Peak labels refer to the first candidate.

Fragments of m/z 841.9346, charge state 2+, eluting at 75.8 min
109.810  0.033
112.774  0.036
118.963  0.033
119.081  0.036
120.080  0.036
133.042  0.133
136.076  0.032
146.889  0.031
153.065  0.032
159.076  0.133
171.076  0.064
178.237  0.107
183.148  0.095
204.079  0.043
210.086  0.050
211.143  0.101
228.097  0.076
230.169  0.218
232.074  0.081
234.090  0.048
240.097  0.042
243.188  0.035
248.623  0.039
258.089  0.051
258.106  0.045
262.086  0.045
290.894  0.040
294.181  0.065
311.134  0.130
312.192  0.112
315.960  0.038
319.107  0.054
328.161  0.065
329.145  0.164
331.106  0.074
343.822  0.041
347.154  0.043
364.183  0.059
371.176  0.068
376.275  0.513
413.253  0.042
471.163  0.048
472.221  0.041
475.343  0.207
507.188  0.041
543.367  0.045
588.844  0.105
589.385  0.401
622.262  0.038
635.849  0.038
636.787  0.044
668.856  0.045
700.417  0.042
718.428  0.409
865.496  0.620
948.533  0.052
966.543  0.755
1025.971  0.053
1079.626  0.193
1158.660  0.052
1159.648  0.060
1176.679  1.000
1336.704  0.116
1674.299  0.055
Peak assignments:
ion	m/z
y1	376.275
y2	475.343
y3	589.385
y4	718.428
y5	865.496
y6	966.543
y7	1079.626
y8	1176.679
y8 2+	588.844
y9	1336.704
y9 2+	668.856
b2	159.076
b4	347.154
b5	507.188
y4-H2O	700.417
y6-H2O	948.533
y8-H2O	1158.660
y8-NH3	1159.648
b3-H2O	228.097
b4-H2O	329.145
int PL-CO	183.148
int PL	211.143
int TC[Carbamidomethyl]-CO	234.090
int C[Carbamidomethyl]P	258.089
int TC[Carbamidomethyl]	262.086
int PLT-H2O	294.181
int PLT	312.192
int C[Carbamidomethyl]PL	371.176
int TC[Carbamidomethyl]PL	472.221
immonium F	120.080
immonium C(cam)	133.042
intact tag	230.169
Candidate sequences: {"ASSTC[Carbamidomethyl]PLTFENVK[TMT6plex]": 0.99}
Modified residues: carbamidomethylation on C5 and a TMT 6/10/11-plex tag on K13
Calculated mass: 1681.8548 Da
Protein match: Short/branched chain specific acyl-CoA dehydrogenase, mitochondrial (ACADSB, A0ABI7X857)
Position in protein: 293-305
Species: Felis catus
Observed mass: 1681.855 Da
Order not shown by the fragments: A1-S2, S3-T4

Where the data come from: The sample material stems from Felis catus. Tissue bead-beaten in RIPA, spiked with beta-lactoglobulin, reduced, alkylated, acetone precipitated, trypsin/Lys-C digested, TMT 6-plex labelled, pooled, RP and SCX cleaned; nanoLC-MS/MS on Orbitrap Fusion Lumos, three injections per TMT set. Digestion protease: trypsin. Which instrument? Orbitrap Fusion Lumos.